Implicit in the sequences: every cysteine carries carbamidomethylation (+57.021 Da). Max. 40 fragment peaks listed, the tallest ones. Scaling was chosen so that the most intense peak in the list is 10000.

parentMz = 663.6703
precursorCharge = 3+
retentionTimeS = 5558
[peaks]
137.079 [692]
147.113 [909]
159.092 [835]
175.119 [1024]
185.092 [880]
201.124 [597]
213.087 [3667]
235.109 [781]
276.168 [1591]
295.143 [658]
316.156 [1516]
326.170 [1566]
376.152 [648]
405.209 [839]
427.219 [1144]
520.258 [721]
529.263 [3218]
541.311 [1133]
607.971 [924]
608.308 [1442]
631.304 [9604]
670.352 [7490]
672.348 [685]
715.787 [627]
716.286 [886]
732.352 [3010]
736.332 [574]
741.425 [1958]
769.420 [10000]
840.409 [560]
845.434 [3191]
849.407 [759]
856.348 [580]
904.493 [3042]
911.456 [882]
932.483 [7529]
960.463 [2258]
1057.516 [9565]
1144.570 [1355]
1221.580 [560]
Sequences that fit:
#1 RAALEEVYPDLTPEETR, probability 99%
Monoisotopic mass: 1987.9851 Da | Backbone bonds with an ion: 11 of 16 | Source protein: 5'-3' exoribonuclease 2 (XRN2, Q9H0D6) | Position in protein: 659-675 | Measured neutral mass: 1987.989 Da
Ions assigned: 175.119 [y1] | 185.092 [int PD-CO] | 213.087 [int PD] | 276.168 [y2] | 316.156 [y5^2] | 326.170 [int PDL] | 376.152 [int YPD] | 405.209 [y3] | 427.219 [int PDLT] | 520.258 [y9-H2O^2] | 529.263 [y9^2] | 541.311 [b5] | 631.304 [y5] | 670.352 [b6] | 732.352 [y6] | 741.425 [a7] | 769.420 [b7] | 845.434 [y7] | 904.493 [a8] | 932.483 [b8] | 960.463 [y8] | 1057.516 [y9] | 1144.570 [b10]

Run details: Source species: Homo sapiens. Recorded for this sample: material: peripheral blood mononuclear cell nuclear extract; treatment: none (nuclear proteome); extract: nuclear extract, FASP digest; method: label-free, SAX fractionation; fraction: SAX pH 3. These are HCD spectra.